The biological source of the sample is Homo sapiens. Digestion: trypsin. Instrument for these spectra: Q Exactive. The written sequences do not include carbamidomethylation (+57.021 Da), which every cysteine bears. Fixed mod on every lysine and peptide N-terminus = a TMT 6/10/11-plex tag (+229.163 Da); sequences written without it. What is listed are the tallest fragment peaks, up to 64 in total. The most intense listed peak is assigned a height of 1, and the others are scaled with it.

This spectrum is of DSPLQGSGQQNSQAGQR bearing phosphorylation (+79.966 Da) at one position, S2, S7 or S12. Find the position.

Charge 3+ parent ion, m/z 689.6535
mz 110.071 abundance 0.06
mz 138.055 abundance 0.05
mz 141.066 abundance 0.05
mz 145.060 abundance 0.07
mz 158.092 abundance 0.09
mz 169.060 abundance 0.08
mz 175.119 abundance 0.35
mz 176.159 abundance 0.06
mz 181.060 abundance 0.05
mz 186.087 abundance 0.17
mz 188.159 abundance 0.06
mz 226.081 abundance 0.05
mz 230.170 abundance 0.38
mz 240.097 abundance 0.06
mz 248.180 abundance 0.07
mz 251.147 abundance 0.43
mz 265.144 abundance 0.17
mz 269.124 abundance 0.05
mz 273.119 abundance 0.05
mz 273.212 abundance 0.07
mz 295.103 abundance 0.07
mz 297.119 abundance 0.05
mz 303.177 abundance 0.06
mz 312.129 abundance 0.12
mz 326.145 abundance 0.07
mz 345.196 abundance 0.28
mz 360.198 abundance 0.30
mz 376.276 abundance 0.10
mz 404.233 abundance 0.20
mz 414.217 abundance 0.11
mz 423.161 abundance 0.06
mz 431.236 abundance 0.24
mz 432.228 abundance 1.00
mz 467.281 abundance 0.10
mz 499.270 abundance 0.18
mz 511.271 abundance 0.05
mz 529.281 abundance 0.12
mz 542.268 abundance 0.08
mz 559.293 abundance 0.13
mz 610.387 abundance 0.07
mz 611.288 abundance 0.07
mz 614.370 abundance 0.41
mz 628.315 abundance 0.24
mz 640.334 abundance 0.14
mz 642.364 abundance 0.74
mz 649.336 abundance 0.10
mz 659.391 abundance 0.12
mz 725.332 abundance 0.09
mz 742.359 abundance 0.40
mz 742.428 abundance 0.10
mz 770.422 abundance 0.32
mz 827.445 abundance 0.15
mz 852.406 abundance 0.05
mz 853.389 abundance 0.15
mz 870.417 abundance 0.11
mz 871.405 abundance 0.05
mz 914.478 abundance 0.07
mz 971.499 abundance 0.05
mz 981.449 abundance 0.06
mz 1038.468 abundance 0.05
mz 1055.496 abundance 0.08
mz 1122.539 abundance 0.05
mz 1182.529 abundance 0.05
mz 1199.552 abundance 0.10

The peptide is DSPLQGSGQQNS(ph)QAGQR; the site is S12. S12 accounts for b7 at 914.478 and b8 at 971.499, which S7 cannot do. A fit to b2 at 432.228, b4 at 642.364 and b5 at 770.422 is obtained with S12 and not with S2.

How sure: 99%
Fragment assignments: y1 at 175.119; y2 at 303.177; y3 at 360.198; y4 at 431.236; y5 at 559.293; b1 at 345.196; b2 at 432.228; b3 at 529.281; b4 at 642.364; b5 at 770.422; b6 at 827.445; b7 at 914.478; b8 at 971.499; y1-17 at 158.092; y5-17 at 542.268; y6-98 at 628.315; y7-98 at 742.359; y8-98 at 870.417; y10-98 at 1055.496; y12-98 at 1199.552; b2-18 at 414.217; b3-18 at 511.271; a2 at 404.233; a4 at 614.370; a5 at 742.428; internal GS at 145.060; internal QG at 186.087; internal QGS at 273.119; cleaved tag at 230.170